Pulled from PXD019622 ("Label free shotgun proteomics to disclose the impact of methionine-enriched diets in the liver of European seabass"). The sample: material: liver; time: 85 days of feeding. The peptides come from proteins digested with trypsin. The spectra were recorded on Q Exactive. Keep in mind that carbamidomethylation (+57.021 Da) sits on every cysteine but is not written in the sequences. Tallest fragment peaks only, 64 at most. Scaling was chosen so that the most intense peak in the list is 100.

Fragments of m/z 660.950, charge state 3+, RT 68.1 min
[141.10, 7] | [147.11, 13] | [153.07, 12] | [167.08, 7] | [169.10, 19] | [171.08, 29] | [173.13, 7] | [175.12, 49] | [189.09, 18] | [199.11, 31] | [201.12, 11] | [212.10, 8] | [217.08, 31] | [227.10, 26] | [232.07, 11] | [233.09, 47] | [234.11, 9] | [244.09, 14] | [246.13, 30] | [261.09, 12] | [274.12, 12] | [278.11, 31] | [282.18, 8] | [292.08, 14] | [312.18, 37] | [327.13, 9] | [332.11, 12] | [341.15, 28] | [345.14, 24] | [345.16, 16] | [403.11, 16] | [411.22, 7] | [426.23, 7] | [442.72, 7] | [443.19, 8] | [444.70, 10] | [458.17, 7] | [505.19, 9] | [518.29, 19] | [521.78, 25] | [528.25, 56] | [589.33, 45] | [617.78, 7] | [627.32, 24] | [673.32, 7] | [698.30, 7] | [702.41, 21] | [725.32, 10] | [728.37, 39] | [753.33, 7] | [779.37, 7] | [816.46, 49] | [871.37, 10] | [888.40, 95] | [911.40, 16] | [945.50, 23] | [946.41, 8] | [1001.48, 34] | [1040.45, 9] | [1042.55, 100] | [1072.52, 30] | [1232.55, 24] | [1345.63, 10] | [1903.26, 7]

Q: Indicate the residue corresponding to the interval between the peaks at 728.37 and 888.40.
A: Between the peaks lies a gap of 160.03, matching cysteine (C) with carbamidomethylation, for which the residue mass is 160.03.

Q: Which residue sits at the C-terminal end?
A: Arginine (R).

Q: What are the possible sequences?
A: TDQMCICAICTVSEHR (secure)

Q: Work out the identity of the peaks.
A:
y7: 888.40
y4: 528.25
y1: 175.12
y6: 728.37
y2: 312.18
y8: 1001.48
b2: 217.08
y9: 1072.52
y10: 1232.55
y5: 627.32
b3: 345.14
a2: 189.09
internal ICA: 345.16
y7-NH3: 871.37
y7 2+: 444.70
y11: 1345.63
b3-H2O: 327.13
internal CICA: 505.19
y11 2+: 673.32
y12 2+: 753.33
b4-H2O: 458.17
Probably mixed in: YNPENLATLER (2+, m/z 660.33): b2 278.11, y4 518.29, y5 589.33, y6 702.41, y7 816.46, y8 945.50, y9 1042.55